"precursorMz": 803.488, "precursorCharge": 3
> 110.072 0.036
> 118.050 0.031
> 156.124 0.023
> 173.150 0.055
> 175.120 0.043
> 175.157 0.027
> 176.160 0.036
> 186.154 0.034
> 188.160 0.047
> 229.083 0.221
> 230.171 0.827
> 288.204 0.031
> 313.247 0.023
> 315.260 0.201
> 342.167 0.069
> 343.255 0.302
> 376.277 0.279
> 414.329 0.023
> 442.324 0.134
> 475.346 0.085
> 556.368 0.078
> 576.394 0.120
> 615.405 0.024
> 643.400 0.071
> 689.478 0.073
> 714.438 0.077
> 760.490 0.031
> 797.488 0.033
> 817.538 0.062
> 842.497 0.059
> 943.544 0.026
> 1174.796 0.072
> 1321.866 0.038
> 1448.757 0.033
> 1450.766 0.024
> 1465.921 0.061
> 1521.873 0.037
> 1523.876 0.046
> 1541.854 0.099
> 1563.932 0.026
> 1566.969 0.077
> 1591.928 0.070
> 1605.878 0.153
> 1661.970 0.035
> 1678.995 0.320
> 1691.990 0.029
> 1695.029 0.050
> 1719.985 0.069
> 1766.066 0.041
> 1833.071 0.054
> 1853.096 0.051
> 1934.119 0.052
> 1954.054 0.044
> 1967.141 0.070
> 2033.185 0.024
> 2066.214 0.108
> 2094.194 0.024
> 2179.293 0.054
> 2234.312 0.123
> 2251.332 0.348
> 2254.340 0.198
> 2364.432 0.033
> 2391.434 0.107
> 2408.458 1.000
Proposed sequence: (+229.16)-IVNSAQTGSFK(+229.16)QLTVK(+229.16)
How sure: confident, 99%
Molecular formula: C100[13C]12H189N24[15N]3O30; Theoretical neutral mass: 2407.4407 Da; Share of listed intensity explained: 65%; Bonds covered: 14 of 15; Protein: ATP synthase F(0) complex subunit g, mitochondrial (ATP5MG, O75964); Protein positions: 56-71; Organism: Homo sapiens; Residues whose order the peaks leave open: G8-S9
Peak assignments:
mz,ion
376.277,y1
475.346,y2
576.394,y3
689.478,y4
817.538,y5
1174.796,y6
1321.866,y7
1465.921,y9
1566.969,y10
1695.029,y11
1766.066,y12
1853.096,y13
1967.141,y14
2066.214,y15
343.255,b1
442.324,b2
556.368,b3
643.400,b4
714.438,b5
842.497,b6
943.544,b7
1591.928,b11
1719.985,b12
1833.071,b13
1934.119,b14
2033.185,b15
315.260,a1
414.329,a2
615.405,a4
1563.932,a11
1691.990,a12
797.488,precursor-H2O(3+)
2408.458,precursor
230.171,tag ion

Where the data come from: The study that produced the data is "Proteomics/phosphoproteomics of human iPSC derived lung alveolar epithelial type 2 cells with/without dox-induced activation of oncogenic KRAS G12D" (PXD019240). Taxonomy: Homo sapiens. Sample conditions: strain: iPSC line with NKX2-1 GFP and SFTPC tdTomato reporters; material: iPSC-derived alveolar epithelial type 2 cells; genotype: doxycycline-inducible KRAS G12D in AAVS1; extract: whole proteome; tmt mix: doxycycline vs vehicle. The digestion used trypsin. The mass spectrometer used for acquisition was Q Exactive HF-X. Fragment m/z values are singly charged equivalents where a charge could be assigned, and as recorded otherwise.